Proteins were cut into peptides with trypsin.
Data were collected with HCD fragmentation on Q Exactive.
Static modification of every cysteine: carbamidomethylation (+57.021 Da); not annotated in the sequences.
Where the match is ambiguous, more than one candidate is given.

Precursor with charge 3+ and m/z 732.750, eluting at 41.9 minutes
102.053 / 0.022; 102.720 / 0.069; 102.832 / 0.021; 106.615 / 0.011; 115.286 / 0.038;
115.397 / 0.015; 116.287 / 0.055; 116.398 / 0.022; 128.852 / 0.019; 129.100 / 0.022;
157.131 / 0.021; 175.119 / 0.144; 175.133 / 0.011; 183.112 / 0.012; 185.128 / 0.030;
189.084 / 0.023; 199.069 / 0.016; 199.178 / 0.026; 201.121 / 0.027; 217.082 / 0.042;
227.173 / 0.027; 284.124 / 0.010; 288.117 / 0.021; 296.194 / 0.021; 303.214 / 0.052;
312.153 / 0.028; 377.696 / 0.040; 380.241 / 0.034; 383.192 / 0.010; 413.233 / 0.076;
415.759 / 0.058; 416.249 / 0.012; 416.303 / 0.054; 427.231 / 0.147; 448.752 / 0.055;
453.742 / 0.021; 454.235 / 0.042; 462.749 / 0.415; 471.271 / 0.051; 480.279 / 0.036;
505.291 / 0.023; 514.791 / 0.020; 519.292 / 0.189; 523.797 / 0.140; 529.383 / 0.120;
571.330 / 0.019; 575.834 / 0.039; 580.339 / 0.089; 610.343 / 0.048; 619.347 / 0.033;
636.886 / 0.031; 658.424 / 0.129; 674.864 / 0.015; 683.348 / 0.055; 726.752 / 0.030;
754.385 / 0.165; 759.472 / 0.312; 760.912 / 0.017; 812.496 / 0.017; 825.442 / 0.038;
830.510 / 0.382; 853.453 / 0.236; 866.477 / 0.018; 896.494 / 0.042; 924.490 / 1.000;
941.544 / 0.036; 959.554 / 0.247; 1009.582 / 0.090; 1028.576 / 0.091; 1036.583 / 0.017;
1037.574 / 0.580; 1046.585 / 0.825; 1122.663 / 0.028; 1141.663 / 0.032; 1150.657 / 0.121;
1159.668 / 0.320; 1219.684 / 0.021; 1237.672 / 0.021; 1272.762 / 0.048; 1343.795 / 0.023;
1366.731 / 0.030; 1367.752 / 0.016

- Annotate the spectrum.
    175.119 y_1 +R
  303.214 y_2 +K
  529.383 y_4 +IL
  658.424 y_5 +E
  759.472 y_6 +T
  380.241 y_6^2
  830.510 y_7 +A
  415.759 y_7^2
  959.554 y_8 +E
  480.279 y_8^2
  1046.585 y_9 +S
  523.797 y_9^2
  1159.668 y_10 +L
  580.339 y_10^2
  1272.762 y_11 +I
  636.886 y_11^2
  1343.795 y_12 +A
  941.544 y_17^2
  471.271 b_4
  683.348 b_6 +PD
  754.385 b_7 +A
  377.696 b_7^2
  853.453 b_8 +V
  427.231 b_8^2
  924.490 b_9 +A
  462.749 b_9^2
  1037.574 b_10 +I
  519.292 b_10^2
  1150.657 b_11 +L
  575.834 b_11^2
  619.347 b_12^2 +S
  1366.731 b_13 +E
  812.496 y_7-H2O
  1028.576 y_9-H2O
  514.791 y_9-H2O^2
  1141.663 y_10-H2O
  571.330 y_10-H2O^2
  453.742 b_9-H2O^2
  1219.684 b_12-H2O
  610.343 b_12-H2O^2
  674.864 b_13-H2O^2
  760.912 b_15-H2O^2
  896.494 a_9
  1009.582 a_10
  1122.663 a_11
  726.752 prec-H2O^3
  185.128 internal-AI
  217.082 internal-SE
  284.124 internal-PDA
  288.117 internal-SEA
  383.192 internal-PDAV

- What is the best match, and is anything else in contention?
  SNLRPDAVAILSEATEILKR
How sure: very high, 99%

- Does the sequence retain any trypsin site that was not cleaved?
  1, on the C-terminal side of K19.